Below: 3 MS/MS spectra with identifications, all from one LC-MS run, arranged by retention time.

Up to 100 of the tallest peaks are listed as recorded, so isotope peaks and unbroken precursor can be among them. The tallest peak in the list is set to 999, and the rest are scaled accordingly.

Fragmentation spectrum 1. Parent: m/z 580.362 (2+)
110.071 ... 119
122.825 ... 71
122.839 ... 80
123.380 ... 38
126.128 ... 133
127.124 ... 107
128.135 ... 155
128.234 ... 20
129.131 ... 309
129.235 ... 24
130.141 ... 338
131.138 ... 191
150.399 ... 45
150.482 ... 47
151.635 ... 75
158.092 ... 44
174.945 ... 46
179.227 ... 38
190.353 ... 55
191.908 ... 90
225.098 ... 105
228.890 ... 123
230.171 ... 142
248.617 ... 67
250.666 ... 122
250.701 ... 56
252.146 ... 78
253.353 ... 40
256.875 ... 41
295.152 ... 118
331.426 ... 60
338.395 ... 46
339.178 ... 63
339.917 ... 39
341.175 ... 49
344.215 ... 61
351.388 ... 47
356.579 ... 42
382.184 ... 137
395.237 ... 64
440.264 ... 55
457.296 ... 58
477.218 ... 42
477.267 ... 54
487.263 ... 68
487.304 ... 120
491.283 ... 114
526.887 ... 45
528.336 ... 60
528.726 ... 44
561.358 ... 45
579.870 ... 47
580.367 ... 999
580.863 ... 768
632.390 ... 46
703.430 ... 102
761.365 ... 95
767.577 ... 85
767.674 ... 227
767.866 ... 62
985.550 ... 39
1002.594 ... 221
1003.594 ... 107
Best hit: [TMT6plex]-NIAAGQK[TMT6plex] (90%)
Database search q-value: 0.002
Ions assigned: 126.13 reporter ion, 127.12 reporter ion, 128.14 reporter ion, 129.13 reporter ion, 130.14 reporter ion, 131.14 reporter ion, 230.17 intact tag, 344.22 b1, 440.26 b2-NH3, 457.30 b2, 487.30 y2-NH3, 528.34 b3, 561.36 y3, 580.37 parent 2+, 632.39 y4, 703.43 y5

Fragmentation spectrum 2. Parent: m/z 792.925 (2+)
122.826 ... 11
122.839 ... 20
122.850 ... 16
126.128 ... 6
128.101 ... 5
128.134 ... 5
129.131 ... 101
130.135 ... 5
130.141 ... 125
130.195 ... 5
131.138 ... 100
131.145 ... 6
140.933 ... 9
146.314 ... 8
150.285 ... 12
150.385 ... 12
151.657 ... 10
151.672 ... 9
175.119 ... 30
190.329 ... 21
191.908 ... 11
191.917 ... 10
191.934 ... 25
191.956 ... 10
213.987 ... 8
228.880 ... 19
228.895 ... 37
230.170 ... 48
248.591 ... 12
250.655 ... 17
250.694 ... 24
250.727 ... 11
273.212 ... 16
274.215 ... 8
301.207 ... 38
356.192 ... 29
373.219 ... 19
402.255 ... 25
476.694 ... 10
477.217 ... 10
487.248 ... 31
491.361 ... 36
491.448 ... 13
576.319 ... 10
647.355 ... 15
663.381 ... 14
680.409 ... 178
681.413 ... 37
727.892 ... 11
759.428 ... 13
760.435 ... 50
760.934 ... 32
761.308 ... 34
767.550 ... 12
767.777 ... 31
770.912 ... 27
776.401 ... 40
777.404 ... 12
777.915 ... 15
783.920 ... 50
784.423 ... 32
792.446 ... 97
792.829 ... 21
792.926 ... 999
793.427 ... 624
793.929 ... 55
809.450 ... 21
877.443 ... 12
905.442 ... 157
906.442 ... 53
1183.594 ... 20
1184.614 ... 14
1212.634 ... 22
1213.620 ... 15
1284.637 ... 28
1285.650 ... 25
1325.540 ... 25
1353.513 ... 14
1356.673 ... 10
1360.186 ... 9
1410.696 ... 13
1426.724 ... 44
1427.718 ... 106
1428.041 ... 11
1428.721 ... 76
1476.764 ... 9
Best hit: [TMT6plex]-ATSSAEEPPLPTR (99%)
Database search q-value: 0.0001
Ions assigned: 126.13 reporter ion, 128.13 reporter ion, 129.13 reporter ion, 130.14 reporter ion, 130.14 reporter ion, 131.14 reporter ion, 131.15 reporter ion, 175.12 y1, 230.17 intact tag, 273.21 a1, 301.21 b1, 356.19 y3-NH3, 373.22 y3, 402.26 b2, 576.32 b4, 647.36 b5, 663.38 y6-NH3, 680.41 y6, 681.41 y6 iso1, 776.40 b6, 777.40 b6 iso1, 783.92 parent-H2O 2+, 784.42 parent-H2O 2+ iso1, 792.93 parent 2+, 793.43 parent 2+ iso1, 793.93 parent 2+ iso2, 809.45 y7, 877.44 a7, 905.44 b7, 906.44 b7 iso1, 1183.59 y11, 1212.63 b10, 1284.64 y12, 1285.65 y12 iso1

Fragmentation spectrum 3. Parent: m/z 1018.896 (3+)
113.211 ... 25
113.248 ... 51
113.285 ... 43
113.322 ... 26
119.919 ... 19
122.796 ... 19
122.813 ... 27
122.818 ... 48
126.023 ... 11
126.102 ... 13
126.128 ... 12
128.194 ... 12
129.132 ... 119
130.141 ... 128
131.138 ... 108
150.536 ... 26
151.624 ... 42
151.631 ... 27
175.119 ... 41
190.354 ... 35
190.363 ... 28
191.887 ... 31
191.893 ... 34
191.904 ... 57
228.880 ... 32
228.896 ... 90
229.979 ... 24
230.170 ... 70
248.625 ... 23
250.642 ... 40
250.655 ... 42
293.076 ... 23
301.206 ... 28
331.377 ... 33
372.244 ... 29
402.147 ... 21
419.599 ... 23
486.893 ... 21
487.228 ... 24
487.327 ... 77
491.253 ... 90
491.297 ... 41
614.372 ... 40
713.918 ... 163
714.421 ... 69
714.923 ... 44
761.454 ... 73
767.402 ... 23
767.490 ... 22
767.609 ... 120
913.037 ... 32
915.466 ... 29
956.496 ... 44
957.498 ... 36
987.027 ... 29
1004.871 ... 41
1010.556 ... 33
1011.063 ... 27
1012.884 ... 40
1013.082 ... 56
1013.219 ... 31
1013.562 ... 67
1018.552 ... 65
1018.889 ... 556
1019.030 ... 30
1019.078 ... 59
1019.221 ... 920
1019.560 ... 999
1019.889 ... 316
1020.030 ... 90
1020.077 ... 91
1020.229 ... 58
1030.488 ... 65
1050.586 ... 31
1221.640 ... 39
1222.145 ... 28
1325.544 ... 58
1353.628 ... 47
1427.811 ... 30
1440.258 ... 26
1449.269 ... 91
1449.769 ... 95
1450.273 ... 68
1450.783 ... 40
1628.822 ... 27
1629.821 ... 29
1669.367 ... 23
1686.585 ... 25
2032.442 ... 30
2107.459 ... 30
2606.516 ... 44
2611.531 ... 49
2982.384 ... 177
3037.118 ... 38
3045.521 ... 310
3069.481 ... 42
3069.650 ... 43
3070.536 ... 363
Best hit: [TMT6plex]-AAIEGEDDVTVLADLK[TMT6plex]GGTPNNVAAR (90%)
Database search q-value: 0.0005
Ions assigned: 126.13 reporter ion, 129.13 reporter ion, 130.14 reporter ion, 131.14 reporter ion, 175.12 y1, 230.17 intact tag, 301.21 b1, 372.24 b2, 614.37 b4, 713.92 y12 2+, 714.42 y12 2+ iso1, 714.92 y12 2+ iso2, 913.04 y16 2+, 915.47 b7, 956.50 y10, 957.50 y10 iso1, 1012.88 parent-H2O 3+, 1013.08 y18 2+, 1013.22 parent-H2O 3+ iso1, 1013.56 parent-H2O 3+ iso2, 1018.89 parent 3+, 1019.22 parent 3+ iso1, 1019.56 parent 3+ iso2, 1019.89 parent 3+ iso3, 1030.49 b8, 1628.82 b14, 1629.82 b14 iso1

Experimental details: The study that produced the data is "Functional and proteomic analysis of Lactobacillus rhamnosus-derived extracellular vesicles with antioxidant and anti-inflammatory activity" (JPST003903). Organism of origin: Lacticaseibacillus rhamnosus. Digestion was done with trypsin. Fragmentation method: HCD.